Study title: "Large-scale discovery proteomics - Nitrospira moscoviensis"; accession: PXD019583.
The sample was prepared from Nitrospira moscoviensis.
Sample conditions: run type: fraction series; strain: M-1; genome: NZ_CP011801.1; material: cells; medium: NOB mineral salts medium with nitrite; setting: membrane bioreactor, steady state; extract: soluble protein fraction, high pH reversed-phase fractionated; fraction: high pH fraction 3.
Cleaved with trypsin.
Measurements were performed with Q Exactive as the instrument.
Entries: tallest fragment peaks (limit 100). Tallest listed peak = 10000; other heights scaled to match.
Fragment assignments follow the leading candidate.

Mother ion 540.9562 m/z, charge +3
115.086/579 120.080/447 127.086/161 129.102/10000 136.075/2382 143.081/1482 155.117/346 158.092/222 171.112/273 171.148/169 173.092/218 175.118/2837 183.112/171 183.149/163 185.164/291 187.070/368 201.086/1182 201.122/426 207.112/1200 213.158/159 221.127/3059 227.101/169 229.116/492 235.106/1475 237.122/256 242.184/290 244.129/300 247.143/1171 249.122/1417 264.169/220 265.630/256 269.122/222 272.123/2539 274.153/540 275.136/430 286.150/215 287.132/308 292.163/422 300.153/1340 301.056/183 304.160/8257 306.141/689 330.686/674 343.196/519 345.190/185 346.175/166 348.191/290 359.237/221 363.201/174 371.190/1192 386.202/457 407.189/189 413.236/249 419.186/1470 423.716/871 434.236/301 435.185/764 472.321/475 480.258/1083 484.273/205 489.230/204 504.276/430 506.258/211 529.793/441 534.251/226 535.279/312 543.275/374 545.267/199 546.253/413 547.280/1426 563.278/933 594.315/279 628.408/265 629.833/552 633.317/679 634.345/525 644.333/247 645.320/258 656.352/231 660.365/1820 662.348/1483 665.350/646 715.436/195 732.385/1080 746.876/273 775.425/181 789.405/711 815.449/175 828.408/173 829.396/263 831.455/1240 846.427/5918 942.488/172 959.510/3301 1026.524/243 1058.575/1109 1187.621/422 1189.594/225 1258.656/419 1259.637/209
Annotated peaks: 304.160 y2, 846.427 y7, 959.510 y8, 175.118 y1, 272.123 AAE internal, 136.075 immonium Y, 660.365 y5, 662.348 b6, 143.081 AA internal, 235.106 YA internal, 419.186 y3, 547.280 y4, 300.153 AEV internal, 207.112 YA-CO internal, 371.190 AAEV internal, 201.086 AE internal, 1058.575 y9, 480.258 y8++, 563.278 b5, 423.716 y7++, 435.185 YAAE internal, 789.405 y6, 306.141 YAA internal, 330.686 y5++, 665.350 y12++, 115.086 AA-CO internal, 629.833 y11++, 274.153 b2-H2O, 229.116 EV internal, 386.202 y6-H2O++, 529.793 y9++, 275.136 b2-NH3, 201.122 EV-CO internal, 292.163 b2, 1187.621 y10, 1258.656 y11, 546.253 b5-NH3, 187.070 GE internal, 535.279 prec-NH3+++, 287.132 y2-NH3, 434.236 b4, 244.129 KD internal, 185.164 VL-CO internal, 242.184 LK internal, 594.315 y10++, 171.112 LG internal, 746.876 y13++, 829.396 y7-NH3, 645.320 b6-NH3, 265.630 y4-NH3++, 413.236 AEVL internal, 644.333 b6-H2O, 656.352 y12-H2O++, 158.092 y1-NH3, 264.169 a2, 173.092 AE-CO internal, 286.150 y2-H2O, 545.267 b5-H2O, 345.190 b3-H2O, 775.425 b7, 363.201 b3, 828.408 y7-H2O, 942.488 y8-NH3, 346.175 b3-NH3, 213.158 VL internal
Best candidate: KYAAEVLGELKDER
Confidence: secure
Next best: nothing close
Chemical formula: C71H117N19O24
Monoisotopic mass: 1619.8519 Da
Explained intensity: 69%
Bonds covered: 13 of 13
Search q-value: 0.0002
Observed mass: 1619.847 Da
Probable second peptide in the scan: TFVVESIER (2+, m/z 540.29): 249.122 b2, 348.191 b3, 504.276 y4, 633.317 y5, 732.385 y6, 831.455 y7